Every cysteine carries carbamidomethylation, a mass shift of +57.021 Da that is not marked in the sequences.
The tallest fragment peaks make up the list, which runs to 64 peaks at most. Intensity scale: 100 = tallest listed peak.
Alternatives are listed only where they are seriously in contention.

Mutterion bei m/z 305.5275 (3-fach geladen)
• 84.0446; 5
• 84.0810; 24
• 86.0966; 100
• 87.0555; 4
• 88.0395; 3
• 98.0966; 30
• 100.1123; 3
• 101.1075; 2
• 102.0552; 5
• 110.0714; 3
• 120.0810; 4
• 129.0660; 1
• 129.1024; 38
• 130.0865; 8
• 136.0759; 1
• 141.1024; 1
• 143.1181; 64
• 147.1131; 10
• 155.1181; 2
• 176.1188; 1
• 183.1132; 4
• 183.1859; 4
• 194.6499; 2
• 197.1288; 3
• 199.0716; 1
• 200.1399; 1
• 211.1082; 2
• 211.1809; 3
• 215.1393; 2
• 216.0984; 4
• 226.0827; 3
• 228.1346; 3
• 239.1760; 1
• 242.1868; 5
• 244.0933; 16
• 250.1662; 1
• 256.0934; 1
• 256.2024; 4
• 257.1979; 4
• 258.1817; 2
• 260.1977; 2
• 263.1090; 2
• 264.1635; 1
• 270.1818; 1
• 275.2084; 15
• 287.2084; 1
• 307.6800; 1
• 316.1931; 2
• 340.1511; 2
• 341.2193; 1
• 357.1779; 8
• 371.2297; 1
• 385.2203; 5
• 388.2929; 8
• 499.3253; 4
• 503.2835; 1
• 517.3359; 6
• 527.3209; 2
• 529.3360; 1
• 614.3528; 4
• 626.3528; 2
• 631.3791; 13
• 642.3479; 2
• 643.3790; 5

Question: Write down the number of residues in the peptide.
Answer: Residue count: 7.

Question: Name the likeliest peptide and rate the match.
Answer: (+42.01)-IKNEIKK (confidence 0.99)

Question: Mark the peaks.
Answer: E-H2O immonium 84.0446; K-NH3 immonium 84.0810; L/I immonium 86.0966; N immonium 87.0555; K immonium 101.1075; E immonium 102.0552; y1-H2O 129.1024; y1-NH3 130.0865; y1 147.1131; y3++ 194.6499; y4-H2O++ 250.1662; a2 256.2024; y2-H2O 257.1979; y2-NH3 258.1817; y2 275.2084; y5-NH3++ 307.6800; y5++ 316.1931; internal NEI 357.1779; internal EIK 371.2297; y3 388.2929; y4-H2O 499.3253; y4 517.3359; y5-NH3 614.3528; y5 631.3791

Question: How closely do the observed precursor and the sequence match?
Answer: theoretical_mz=305.5272; error=+1.1 ppm.

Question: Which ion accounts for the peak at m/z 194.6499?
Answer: It is y3++ at m/z 194.6499: the last 3 residues (IKK), charge 2+.

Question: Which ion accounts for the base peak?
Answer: The signal at m/z 86.0966 is annotated L/I immonium: the immonium ion of leucine or isoleucine.

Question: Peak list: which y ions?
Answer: y1, y2, y3, y4 and y5.